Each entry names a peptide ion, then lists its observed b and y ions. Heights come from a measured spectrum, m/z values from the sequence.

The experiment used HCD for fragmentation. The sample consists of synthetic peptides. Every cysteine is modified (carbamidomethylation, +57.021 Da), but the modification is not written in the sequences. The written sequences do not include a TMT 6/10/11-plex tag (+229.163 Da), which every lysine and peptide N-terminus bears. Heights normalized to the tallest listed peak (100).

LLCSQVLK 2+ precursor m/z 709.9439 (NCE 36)
343.2543 [100](b1) 376.2757 [84](y1) 489.3598 [68](y2)
456.3383 [63](b2) 831.4596 [55](b5) 1076.6335 [50](y7)
930.5280 [47](b6) 963.5494 [47](y6) 803.5188 [37](y5)
588.4282 [29](y3) 616.3690 [29](b3) 1043.6121 [28](b7)
703.4010 [19](b4) 716.4868 [16](y4)

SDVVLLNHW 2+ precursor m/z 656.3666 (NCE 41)
630.3660 [100](b4) 743.4501 [72](b5) 531.2976 [60](b3)
432.2292 [51](b2) 856.5341 [20](b6) 342.1561 [14](y2)
970.5771 [10](b7) 317.2022 [3](b1) 205.0972 [2](y1)
456.1990 [2](y3)

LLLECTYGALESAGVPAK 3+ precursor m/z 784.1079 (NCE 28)
544.3656 [100](y3) 700.4555 [25](y5) 1250.6653 [21](b9)
376.2757 [11](y1) 858.5247 [10](y7) 1122.6067 [9](b7)
272.6864 [6](y3^2) 643.4340 [6](y4) 959.5433 [6](b6)
1179.6282 [5](b8) 1363.7493 [5](b10) 771.4926 [4](y6)
987.5672 [4](y8) 447.3128 [2](y2) 569.4224 [2](b3)
698.4650 [2](b4) 343.2543 [1](b1) 456.3383 [1](b2)